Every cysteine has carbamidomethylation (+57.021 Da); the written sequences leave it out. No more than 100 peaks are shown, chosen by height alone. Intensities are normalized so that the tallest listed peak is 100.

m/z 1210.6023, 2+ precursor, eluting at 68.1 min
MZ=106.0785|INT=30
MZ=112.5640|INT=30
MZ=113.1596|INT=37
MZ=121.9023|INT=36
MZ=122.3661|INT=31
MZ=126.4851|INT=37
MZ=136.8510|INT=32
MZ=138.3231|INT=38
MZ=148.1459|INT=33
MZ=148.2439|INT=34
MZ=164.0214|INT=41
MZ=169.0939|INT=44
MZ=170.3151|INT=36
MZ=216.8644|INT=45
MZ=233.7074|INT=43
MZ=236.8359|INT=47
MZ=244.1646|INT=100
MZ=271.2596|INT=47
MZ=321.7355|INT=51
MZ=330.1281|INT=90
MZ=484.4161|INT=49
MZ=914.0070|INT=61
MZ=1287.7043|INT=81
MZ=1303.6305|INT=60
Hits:
- DVDIDDNAFKGIEAIIQSMTPK, possible
Interpreted peaks:
244.1646,y2
330.1281,b3
1287.7043,y12
1303.6305,b12

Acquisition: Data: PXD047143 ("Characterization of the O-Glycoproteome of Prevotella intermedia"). The biological source of the sample is Prevotella intermedia ATCC 25611 = DSM 20706. The sample: strain: ATCC 25611. The proteins had been digested by trypsin. The data come from Orbitrap Fusion Lumos.